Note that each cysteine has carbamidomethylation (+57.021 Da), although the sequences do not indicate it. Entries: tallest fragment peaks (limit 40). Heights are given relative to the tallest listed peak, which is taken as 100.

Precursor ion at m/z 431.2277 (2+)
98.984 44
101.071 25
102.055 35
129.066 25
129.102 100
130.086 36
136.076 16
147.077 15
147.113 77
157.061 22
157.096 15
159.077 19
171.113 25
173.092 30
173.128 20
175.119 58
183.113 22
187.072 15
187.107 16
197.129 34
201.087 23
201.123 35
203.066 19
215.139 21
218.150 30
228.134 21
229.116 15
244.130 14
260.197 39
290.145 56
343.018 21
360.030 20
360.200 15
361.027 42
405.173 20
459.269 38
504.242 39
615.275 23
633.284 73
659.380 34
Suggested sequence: SDSIVQGR
Estimated confidence: 90%
Modifications: none
Elemental formula: C34H60N12O14
Precursor mass error: +6.6 ppm
Backbone bonds with an ion: 4 of 7
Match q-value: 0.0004
Order taken from the database: S1-D2, S3-I4, Q6-G7
Ions assigned:
101.071: Imm-Q
175.119: y1
203.066: b2
360.200: y3
459.269: y4
659.380: y6
Looks chimeric with: AGVEVDDR [z=2] - b2 129.066, b3 228.134, y2 290.145, y3 405.173, y4 504.242, y5 633.284

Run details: Proteins were digested with trypsin. The fragmentation method was HCD, and the measurements were made on Orbitrap Exploris 240.